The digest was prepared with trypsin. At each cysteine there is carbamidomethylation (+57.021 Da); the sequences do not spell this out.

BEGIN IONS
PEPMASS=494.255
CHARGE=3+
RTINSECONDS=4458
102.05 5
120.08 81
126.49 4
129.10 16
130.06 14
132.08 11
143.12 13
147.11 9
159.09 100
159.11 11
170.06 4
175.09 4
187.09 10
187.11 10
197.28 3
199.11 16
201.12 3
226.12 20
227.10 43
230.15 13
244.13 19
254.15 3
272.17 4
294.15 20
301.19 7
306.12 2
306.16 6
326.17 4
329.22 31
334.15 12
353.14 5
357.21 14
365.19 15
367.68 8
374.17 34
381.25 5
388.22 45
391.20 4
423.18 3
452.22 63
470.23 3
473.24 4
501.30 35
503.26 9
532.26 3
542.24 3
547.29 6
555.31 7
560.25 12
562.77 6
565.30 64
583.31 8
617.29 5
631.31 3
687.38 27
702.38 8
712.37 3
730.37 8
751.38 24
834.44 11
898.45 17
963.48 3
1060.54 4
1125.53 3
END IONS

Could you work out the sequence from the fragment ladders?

Given a precursor m/z of 494.255 and a charge of 3+, the neutral mass equals 1479.743 Da.

The y ladder begins at 19.018 (water plus a proton) and is read from the C-terminus:
y1 147.11: +128.09 = K
y2 294.15: +147.04 = M(+15.99)
y3 365.19: +71.04 = A
y4 452.22: +87.03 = S
y5 565.30: +113.08 = L/I
y6 751.38: +186.08 = W
y7 898.45: +147.07 = F
Last y ion to whole peptide (MH+): 582.30 = an open gap

Reading from the N-terminal end, the b series starts at a proton (1.007):
b2 187.11: +186.10 = possibly S + V
b3 244.13: +57.02 = G
b4 357.21: +113.08 = L/I
b6 583.31: +226.10 = possibly E + P
b7 730.37: +147.06 = F

Sequence with mass gaps: (186.10 Da)GL(226.10 Da)FWLSAM[Oxidation]K. Leu and Ile weigh the same, so both are written L.

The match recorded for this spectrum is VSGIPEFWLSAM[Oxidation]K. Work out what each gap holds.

Gap 186.10 -> VS (186.100)
Gap 226.10 -> PE (226.095)
The peptide's calculated mass is 1479.743 Da.

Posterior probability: 99%
Peaks accounted for: 147.11: y1 +K | 294.15: y2 +M[Oxidation] | 365.19: y3 +A | 452.22: y4 +S | 565.30: y5 +L | 751.38: y6 +W | 898.45: y7 +F | 562.77: y9^2 +PE | 187.11: b2 +VS | 244.13: b3 +G | 357.21: b4 +I | 583.31: b6 +PE | 730.37: b7 +F | 129.10: y1-18 | 230.15: y2-64 | 301.19: y3-64 | 388.22: y4-64 | 501.30: y5-64 | 547.29: y5-18 | 687.38: y6-64 | 367.68: y6-17^2 | 834.44: y7-64 | 1060.54: y9-64 | 226.12: b3-18 | 712.37: b7-18 | 159.11: a2 | 329.22: a4 | 555.31: a6 | 702.38: a7 | 199.11: int PE-28 | 201.12: int LS | 227.10: int PE | 306.16: int FW-28 | 334.15: int FW | 374.17: int PEF | 560.25: int PEFW | 120.08: immonium F | 159.09: immonium W